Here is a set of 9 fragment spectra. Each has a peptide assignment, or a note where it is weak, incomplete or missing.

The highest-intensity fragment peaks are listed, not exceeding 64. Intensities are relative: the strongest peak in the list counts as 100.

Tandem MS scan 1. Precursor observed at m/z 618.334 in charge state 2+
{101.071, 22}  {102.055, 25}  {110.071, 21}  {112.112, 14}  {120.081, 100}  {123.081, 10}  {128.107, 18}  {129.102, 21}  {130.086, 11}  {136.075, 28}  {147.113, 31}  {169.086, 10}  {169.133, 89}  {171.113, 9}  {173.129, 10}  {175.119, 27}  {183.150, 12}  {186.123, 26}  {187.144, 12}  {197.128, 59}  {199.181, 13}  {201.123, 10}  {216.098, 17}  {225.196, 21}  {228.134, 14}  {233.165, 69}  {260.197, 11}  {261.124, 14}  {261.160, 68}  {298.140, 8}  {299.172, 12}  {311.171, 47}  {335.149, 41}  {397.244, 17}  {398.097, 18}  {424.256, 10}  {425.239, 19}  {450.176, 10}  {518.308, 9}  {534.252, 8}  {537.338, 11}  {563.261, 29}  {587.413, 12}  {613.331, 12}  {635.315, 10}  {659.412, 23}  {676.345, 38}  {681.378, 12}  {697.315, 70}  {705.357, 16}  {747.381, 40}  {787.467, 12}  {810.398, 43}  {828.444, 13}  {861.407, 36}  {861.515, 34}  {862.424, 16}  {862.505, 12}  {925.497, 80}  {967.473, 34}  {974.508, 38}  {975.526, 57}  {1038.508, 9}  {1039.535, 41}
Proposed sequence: LFLNALIDC[+57.0215]R with an M+1 precursor (prob. 0.99)
Mods: carbamidomethylation on C9
Labelled peaks: 120.081 (imm F), 175.119 (y1), 233.165 (a2), 261.160 (b2), 299.172 (int. LNA), 335.149 (y2), 450.176 (y3), 563.261 (y4), 676.345 (y5), 747.381 (y6), 974.508 (y8)

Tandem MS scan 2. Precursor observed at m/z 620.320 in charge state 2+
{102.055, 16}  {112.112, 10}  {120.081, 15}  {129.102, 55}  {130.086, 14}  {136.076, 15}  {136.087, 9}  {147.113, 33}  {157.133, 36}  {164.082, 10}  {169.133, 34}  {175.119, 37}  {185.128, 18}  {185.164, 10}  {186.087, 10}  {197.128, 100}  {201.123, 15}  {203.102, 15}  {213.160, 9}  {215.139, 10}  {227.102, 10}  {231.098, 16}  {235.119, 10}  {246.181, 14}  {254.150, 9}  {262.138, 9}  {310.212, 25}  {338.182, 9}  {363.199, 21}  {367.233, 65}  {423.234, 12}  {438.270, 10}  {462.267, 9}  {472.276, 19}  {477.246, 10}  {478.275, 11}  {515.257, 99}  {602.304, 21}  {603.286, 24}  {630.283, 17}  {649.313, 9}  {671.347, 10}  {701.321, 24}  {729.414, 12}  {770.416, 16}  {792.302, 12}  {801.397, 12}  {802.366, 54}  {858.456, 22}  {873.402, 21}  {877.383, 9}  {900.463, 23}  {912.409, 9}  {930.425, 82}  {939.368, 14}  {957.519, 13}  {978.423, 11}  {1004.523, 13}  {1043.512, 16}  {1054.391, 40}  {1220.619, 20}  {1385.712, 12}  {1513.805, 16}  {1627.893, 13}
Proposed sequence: [+26.0157]-LGLGATADPNER (prob. 0.90)
Mods: an acetaldehyde adduct on the N-terminus
Labelled peaks: 102.055 (imm E), 112.112 (a1), 169.133 (a2), 175.119 (y1), 197.128 (b2), 310.212 (b3), 367.233 (b4), 438.270 (b5), 515.257 (y4), 630.283 (y5), 701.321 (y6), 802.366 (y7), 873.402 (y8), 912.409 (y9-H2O), 930.425 (y9), 1043.512 (y10)

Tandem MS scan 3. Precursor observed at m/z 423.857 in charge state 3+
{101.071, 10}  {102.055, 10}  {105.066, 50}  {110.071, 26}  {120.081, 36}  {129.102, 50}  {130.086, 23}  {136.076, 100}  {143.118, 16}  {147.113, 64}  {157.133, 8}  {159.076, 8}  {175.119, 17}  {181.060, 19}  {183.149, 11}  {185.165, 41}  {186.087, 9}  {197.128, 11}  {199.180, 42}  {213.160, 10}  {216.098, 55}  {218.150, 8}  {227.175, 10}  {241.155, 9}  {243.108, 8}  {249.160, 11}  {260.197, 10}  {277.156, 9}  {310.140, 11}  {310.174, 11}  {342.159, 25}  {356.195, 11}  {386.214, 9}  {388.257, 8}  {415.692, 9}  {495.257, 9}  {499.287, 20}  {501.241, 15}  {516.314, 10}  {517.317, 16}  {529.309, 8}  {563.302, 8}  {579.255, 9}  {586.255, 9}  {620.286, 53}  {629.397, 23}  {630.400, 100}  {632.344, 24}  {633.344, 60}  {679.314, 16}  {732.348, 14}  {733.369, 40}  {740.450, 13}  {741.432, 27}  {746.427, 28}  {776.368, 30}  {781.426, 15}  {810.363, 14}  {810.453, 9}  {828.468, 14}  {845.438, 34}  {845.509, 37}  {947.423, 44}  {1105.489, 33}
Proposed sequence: YSAHEDAGGSFK with an M+1 precursor (prob. 0.80) or none of these (prob. 0.20)
Labelled peaks: 102.055 (imm E), 110.071 (imm H), 120.081 (imm F), 129.102 (y1-H2O), 130.086 (y1-NH3), 136.076 (imm Y), 147.113 (y1), 186.087 (int. AGG), 277.156 (y2-NH3), 495.257 (y5), 810.363 (y8), 947.423 (y9), 1105.489 (y11)

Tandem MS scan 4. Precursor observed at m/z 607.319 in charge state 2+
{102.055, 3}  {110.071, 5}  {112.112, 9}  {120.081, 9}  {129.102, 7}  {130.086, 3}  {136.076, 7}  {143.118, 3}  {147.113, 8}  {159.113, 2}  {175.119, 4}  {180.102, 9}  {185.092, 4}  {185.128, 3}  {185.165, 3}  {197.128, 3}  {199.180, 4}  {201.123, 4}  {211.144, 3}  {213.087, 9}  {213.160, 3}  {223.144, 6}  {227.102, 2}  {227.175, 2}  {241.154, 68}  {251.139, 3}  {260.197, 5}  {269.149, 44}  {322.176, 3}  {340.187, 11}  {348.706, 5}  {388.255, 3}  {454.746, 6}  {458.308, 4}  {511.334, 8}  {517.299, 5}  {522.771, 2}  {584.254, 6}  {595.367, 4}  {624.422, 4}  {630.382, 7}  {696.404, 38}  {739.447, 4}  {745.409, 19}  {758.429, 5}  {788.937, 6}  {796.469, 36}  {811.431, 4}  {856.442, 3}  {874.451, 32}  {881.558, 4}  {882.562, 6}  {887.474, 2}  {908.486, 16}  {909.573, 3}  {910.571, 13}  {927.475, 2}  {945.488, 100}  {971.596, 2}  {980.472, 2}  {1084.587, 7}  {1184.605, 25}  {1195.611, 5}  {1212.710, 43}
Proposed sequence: [+26.0157]-ELAEDIEQLK (prob. 0.60) or none of these (prob. 0.40)
Labelled peaks: 102.055 (imm E), 129.102 (y1-H2O), 130.086 (y1-NH3), 147.113 (y1), 185.128 (int. LA), 241.154 (a2), 251.139 (b2-H2O), 260.197 (y2), 269.149 (b2), 322.176 (b3-H2O), 340.187 (b3), 388.255 (y3), 517.299 (y4), 584.254 (b5), 630.382 (y5), 745.409 (y6), 856.442 (y7-H2O), 874.451 (y7), 927.475 (y8-H2O), 945.488 (y8)

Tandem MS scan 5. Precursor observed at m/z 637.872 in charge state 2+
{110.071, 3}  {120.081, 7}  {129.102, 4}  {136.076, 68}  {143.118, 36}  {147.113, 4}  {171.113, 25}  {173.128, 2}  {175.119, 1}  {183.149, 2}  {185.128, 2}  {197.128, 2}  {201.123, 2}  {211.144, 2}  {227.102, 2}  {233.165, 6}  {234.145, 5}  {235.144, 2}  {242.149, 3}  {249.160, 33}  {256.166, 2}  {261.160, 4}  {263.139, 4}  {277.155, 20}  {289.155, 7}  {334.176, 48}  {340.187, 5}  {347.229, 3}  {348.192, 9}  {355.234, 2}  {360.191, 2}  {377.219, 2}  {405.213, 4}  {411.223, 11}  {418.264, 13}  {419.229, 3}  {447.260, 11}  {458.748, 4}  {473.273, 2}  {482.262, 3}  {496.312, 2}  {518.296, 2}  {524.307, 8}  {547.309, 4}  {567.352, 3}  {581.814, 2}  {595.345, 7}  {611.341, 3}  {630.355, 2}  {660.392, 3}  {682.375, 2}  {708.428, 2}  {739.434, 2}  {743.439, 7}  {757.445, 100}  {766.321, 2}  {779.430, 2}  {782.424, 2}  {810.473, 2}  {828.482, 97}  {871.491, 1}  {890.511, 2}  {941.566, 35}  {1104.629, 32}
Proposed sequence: unknown

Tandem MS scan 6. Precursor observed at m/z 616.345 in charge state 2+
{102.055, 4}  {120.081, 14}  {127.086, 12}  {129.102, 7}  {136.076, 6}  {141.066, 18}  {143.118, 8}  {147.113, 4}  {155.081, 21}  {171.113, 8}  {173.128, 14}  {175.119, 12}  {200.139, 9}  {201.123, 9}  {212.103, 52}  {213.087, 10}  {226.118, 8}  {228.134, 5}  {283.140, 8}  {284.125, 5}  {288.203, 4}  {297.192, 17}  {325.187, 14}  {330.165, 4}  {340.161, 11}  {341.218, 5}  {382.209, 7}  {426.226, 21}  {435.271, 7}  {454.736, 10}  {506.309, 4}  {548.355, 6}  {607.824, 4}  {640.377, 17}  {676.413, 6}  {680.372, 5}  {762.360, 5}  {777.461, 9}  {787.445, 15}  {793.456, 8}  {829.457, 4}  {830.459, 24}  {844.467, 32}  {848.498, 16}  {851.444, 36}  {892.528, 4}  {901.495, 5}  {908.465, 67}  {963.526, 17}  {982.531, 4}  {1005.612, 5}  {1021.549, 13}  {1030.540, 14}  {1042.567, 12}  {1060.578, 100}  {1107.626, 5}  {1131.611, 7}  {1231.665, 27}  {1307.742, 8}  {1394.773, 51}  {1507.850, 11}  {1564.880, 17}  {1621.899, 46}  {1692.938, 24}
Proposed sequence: VAPDATQIFIR with an M+1 precursor (prob. 0.99)
Mods: none
Labelled peaks: 120.081 (imm F), 143.118 (a2), 171.113 (b2), 175.119 (y1), 284.125 (int. APD), 288.203 (y2), 435.271 (y3), 548.355 (y4), 676.413 (y5), 777.461 (y6), 848.498 (y7), 963.526 (y8), 1042.567 (y9-H2O), 1060.578 (y9), 1131.611 (y10)

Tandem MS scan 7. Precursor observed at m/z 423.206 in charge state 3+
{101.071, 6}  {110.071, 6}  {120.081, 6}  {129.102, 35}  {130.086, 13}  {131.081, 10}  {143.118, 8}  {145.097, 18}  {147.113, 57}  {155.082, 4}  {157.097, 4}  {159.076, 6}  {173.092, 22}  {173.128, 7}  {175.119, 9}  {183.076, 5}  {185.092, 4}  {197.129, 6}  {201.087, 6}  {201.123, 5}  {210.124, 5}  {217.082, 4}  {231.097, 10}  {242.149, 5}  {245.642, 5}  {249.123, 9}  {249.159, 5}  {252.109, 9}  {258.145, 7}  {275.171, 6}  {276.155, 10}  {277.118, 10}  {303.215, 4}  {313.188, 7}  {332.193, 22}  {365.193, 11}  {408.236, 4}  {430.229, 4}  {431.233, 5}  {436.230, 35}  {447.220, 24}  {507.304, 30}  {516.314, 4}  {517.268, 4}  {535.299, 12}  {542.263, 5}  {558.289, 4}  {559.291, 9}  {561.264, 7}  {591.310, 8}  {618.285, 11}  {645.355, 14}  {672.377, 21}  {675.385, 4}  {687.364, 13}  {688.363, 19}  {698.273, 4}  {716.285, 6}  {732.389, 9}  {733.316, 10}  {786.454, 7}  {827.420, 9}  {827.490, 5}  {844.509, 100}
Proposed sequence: GGHLAVDGNN[+0.9840]GQK (prob. 0.98)
Mods: deamidation on N10
Labelled peaks: 101.071 (imm Q), 110.071 (imm H), 129.102 (y1-H2O), 130.086 (y1-NH3), 147.113 (y1), 252.109 (b3), 258.145 (y2-NH3), 275.171 (y2), 332.193 (y3), 365.193 (b4), 408.236 (a5), 436.230 (b5), 447.220 (y4), 507.304 (a6), 535.299 (b6), 561.264 (y5), 618.285 (y6), 716.285 (y7-NH3), 733.316 (y7)

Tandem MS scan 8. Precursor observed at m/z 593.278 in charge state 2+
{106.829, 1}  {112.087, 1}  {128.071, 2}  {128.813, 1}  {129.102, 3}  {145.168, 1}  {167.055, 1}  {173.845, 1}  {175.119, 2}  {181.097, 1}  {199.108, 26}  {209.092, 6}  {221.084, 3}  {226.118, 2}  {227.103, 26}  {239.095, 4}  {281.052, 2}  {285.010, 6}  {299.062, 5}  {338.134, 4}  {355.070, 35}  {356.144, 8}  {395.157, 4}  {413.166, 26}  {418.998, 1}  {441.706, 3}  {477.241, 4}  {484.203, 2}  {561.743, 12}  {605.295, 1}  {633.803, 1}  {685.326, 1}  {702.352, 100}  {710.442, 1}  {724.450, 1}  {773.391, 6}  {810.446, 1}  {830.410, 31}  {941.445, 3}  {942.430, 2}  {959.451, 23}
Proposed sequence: [+26.0157]-EAEGAPQSQSR (prob. 0.80) or none of these (prob. 0.20)
Labelled peaks: 112.087 (imm R-NH3), 128.071 (a1), 175.119 (y1), 199.108 (a2), 209.092 (b2-H2O), 226.118 (int. PQ), 227.103 (b2), 338.134 (b3-H2O), 356.144 (b3), 395.157 (b4-H2O), 413.166 (b4), 477.241 (y4), 484.203 (b5), 605.295 (y5), 685.326 (y6-NH3), 702.352 (y6), 773.391 (y7), 830.410 (y8), 941.445 (y9-H2O), 942.430 (y9-NH3), 959.451 (y9)

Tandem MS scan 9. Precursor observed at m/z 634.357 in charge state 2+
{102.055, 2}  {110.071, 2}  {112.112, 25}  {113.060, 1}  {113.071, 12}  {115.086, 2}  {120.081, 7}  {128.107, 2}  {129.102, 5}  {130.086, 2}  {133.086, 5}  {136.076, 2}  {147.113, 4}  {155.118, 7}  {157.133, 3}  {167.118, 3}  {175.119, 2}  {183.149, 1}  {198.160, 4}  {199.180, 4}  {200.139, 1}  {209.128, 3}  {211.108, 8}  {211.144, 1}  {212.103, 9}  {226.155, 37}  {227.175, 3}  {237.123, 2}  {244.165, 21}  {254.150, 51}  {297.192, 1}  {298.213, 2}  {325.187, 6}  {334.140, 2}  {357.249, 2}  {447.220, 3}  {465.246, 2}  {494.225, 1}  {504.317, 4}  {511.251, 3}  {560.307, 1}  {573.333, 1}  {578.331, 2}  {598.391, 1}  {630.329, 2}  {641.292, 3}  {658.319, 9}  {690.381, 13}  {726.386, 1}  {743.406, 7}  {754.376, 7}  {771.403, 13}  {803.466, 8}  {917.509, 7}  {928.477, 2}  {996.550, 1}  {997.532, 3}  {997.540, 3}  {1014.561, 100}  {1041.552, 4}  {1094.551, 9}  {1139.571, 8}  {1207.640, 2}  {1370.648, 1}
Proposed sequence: [+26.0157]-INPNIGEFLPK (prob. 0.80) or none of these (prob. 0.20)
Labelled peaks: 102.055 (imm E), 112.112 (a1), 120.081 (imm F), 129.102 (y1-H2O), 130.086 (y1-NH3), 147.113 (y1), 183.149 (int. LP-CO), 211.144 (int. LP), 212.103 (int. NP), 226.155 (a2), 237.123 (b2-NH3), 244.165 (y2), 254.150 (b2), 325.187 (int. PNI), 334.140 (int. GEF), 357.249 (y3), 465.246 (b4), 504.317 (y4), 511.251 (int. PNIGE), 578.331 (b5), 658.319 (int. PNIGEF), 690.381 (y6), 803.466 (y7), 917.509 (y8), 996.550 (y9-H2O), 997.532 (y9-NH3), 1014.561 (y9)

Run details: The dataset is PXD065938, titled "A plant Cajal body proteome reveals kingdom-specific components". Organism(s): Nicotiana benthamiana. The peptides come from proteins digested with trypsin. The peak lists were processed by MaxQuant, which moves fragments of known charge to their 1+ m/z.